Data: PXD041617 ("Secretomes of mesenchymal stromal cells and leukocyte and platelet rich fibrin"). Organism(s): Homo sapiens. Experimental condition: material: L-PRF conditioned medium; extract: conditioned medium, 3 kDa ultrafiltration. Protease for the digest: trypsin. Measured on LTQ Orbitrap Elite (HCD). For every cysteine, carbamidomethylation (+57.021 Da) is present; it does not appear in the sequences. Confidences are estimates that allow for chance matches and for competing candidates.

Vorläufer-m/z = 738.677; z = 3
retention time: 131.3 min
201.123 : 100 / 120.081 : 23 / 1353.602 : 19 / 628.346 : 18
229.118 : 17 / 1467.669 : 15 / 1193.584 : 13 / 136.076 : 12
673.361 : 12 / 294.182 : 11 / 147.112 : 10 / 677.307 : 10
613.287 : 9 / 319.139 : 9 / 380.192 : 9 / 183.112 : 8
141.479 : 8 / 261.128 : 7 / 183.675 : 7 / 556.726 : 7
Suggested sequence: DLNSNGFICDYELHELFK
Reliability: 90%
Modified residues: only the fixed ones; Bond coverage: 6 of 17; Taxon: Homo sapiens
Annotated peaks:
147.112  y_1+
294.182  y_2+
673.361  y_5+
1193.584  y_9+
1353.602  y_10+
677.307  y_10++
229.118  b_2+
201.123  a_2+
319.139  NGF internal
380.192  ELH internal
120.081  F immonium
136.076  Y immonium